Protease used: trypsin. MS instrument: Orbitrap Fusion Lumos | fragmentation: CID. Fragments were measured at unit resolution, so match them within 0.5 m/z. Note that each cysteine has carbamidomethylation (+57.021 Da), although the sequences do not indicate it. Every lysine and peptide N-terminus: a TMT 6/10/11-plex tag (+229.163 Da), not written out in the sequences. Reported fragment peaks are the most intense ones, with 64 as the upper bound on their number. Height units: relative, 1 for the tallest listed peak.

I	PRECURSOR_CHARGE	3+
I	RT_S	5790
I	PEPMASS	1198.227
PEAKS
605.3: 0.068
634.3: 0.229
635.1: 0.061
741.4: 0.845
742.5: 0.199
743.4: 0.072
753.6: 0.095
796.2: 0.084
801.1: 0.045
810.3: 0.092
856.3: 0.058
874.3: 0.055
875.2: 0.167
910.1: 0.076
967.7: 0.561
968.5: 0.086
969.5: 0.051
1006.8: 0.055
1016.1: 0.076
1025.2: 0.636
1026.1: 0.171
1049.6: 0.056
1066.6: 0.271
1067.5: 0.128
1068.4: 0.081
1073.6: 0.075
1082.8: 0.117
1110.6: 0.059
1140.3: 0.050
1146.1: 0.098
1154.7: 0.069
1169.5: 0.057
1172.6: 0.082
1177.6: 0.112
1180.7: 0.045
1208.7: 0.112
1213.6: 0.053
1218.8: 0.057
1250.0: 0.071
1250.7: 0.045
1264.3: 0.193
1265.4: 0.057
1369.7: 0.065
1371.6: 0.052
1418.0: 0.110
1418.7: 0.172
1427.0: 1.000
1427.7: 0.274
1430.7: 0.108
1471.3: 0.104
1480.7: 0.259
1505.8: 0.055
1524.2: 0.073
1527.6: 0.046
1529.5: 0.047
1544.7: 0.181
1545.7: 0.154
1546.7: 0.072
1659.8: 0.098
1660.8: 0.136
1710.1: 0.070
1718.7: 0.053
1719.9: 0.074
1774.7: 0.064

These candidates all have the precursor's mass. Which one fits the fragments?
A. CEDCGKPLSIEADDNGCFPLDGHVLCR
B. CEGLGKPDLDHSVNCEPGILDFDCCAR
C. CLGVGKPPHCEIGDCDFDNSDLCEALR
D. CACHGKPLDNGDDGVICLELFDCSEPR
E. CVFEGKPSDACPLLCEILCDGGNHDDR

Answer A: CEDCGKPLSIEADDNGCFPLDGHVLCR.

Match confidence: high
Interpreted peaks: y_6 at 741.4 | y_7 +D at 856.3 | y_9 +PL at 1066.6 | y_10 +F at 1213.6 | y_12 +GC at 1430.7 | y_13 +N at 1544.7 | y_14 +D at 1659.8 | y_15 +D at 1774.7 | y_22^2 at 1371.6 | b_3 +CED at 634.3 | b_6 +CGK at 1208.7 | b_8 +PL at 1418.7 | b_9 +S at 1505.8 | b_9^2 at 753.6 | b_10^2 +I at 810.3 | b_12^2 +EA at 910.1 | b_13^2 +D at 967.7 | b_14^2 +D at 1025.2 | b_16^2 +NG at 1110.6 | b_18^2 +CF at 1264.3 | b_21^2 +PLD at 1427.0 | b_26^2 at 1710.1 | y_9-NH3 at 1049.6 | y_24-H2O^2 at 1471.3 | a_11 at 1719.9 | b_3 isotope at 635.1 | y_6 isotope at 742.5 | y_9 isotope at 1067.5 | y_13 isotope at 1545.7